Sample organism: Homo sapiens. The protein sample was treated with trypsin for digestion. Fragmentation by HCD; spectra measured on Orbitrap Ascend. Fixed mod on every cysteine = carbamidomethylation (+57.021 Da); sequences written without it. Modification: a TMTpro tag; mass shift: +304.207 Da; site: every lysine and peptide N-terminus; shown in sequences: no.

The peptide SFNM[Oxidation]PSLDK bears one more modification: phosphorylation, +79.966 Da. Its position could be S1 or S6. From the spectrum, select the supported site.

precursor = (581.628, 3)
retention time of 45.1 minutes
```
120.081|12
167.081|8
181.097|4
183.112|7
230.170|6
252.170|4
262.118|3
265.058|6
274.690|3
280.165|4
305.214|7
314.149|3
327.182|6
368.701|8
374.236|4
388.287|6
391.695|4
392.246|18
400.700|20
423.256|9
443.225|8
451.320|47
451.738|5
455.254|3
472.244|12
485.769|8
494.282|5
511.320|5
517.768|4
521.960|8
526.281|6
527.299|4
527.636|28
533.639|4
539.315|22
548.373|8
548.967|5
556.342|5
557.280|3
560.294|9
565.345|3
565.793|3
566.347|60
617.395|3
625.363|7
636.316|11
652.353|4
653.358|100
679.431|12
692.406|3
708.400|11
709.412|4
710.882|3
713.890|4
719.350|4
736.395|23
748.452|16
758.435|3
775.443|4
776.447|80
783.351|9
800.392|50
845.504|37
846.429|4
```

The modification is on S6: SFNM[Oxidation]PS[Phospho]LDK. It is S6, and not S1, that fits b2 at 539.315, b3 at 653.358 and b4 at 800.392.

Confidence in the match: 99%
Identified fragments: 653.36: b3; 566.35: y2; 800.39: b4; 451.32: y1; 845.50: y5-98; 736.40: b4-64; 539.32: b2; 392.25: b1; 748.45: y4-98; 679.43: y3; 120.08: imm(F); 472.24: y5^2; 423.26: y5-98^2; 560.29: p-64^3; 305.21: whole tag; 625.36: a3; 265.06: internal PS[Phospho]; 511.32: a2; 548.97: p-98^3; 846.43: y4; 262.12: internal FN